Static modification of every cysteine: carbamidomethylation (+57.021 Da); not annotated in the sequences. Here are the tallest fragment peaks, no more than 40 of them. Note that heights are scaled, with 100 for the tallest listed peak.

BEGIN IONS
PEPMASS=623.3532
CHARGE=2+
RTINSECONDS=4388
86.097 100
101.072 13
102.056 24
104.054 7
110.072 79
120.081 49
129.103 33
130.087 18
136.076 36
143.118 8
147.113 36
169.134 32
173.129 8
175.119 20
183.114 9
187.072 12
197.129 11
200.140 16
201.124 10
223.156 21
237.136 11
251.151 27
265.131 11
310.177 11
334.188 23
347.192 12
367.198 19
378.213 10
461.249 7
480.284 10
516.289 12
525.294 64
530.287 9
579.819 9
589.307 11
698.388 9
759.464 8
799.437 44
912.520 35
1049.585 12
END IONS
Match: PVHLTAFLGYK (secure)
Modifications: none
Molecular formula: C61H92N14O14
Bond coverage: 8 of 10
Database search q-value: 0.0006
Neutral mass: 1244.692 Da
Order taken from the database: P1-V2, A6-F7
Annotation: 86.097 L/I immonium, 110.072 H immonium, 120.081 F immonium, 129.103 y1-H2O, 130.087 y1-NH3, 136.076 Y immonium, 147.113 y1, 169.134 a2, 197.129 b2, 223.156 internal HL-CO, 237.136 internal VH, 251.151 internal HL, 310.177 y2, 334.188 b3, 367.198 y3, 480.284 y4, 516.289 y9-H2O++, 525.294 y9++, 698.388 y6, 799.437 y7, 912.520 y8, 1049.585 y9

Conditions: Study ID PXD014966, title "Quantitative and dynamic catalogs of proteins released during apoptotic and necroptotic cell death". Sample species: Homo sapiens. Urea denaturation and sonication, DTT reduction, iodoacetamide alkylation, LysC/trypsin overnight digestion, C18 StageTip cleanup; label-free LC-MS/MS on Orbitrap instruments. Conditions of this sample: time: 7 h; method: label-free. Protein cleavage by trypsin. Fragmentation type: HCD.